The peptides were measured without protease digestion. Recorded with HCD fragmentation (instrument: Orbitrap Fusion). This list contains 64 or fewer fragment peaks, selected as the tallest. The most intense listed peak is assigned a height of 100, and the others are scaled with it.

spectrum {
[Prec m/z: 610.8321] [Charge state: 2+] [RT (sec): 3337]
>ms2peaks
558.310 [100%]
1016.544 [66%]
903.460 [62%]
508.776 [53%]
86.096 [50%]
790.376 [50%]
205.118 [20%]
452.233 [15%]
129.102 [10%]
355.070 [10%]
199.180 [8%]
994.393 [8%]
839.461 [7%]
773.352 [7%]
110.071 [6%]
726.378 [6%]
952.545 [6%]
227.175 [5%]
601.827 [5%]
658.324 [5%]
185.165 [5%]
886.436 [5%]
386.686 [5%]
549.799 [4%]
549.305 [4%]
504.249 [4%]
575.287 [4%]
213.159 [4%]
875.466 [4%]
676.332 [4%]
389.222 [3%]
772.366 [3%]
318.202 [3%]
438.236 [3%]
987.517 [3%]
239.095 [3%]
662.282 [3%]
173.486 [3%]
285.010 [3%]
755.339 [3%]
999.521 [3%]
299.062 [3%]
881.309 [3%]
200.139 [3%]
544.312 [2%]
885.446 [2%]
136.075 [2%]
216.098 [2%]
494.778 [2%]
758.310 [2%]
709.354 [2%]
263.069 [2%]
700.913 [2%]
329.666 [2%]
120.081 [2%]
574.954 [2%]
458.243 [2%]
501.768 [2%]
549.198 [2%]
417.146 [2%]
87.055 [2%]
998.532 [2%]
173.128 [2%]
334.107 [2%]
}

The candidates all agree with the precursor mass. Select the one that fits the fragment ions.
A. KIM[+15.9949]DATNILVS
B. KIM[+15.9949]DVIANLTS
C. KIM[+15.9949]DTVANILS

A - KIM[+15.9949]DATNILVS. Match counts for b and y ions: 12 for A, 3 for B and 4 for C.

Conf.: firm, 99%
Fragment assignments: y2 +VS = 205.118 | y3 +L = 318.202 | b3 +KIM[+15.9949] = 389.222 | b4 +D = 504.249 | b5 +A = 575.287 | b6 +T = 676.332 | b7 +N = 790.376 | b8 +I = 903.460 | b8²⁺ = 452.233 | b9 +L = 1016.544 | b9²⁺ = 508.776 | b10²⁺ +V = 558.310 | b6-H2O = 658.324 | b6-H2O²⁺ = 329.666 | b7-CH4SO = 726.378 | b7-H2O = 772.366 | b7-NH3 = 773.352 | b7-H2O²⁺ = 386.686 | b8-CH4SO = 839.461 | b8-H2O = 885.446 | b8-NH3 = 886.436 | b9-CH4SO = 952.545 | b9-H2O = 998.532 | b9-NH3 = 999.521 | b10-H2O²⁺ = 549.305 | b10-NH3²⁺ = 549.799 | a8 = 875.466 | prec-H2O²⁺ = 601.827 | int. LV-CO = 185.165 | int. IL-CO = 199.180 | int. LV = 213.159 | int. TN = 216.098 | int. IL = 227.175 | int. M[+15.9949]D = 263.069 | int. M[+15.9949]DA = 334.107 | L/I immonium = 86.096 | N immonium = 87.055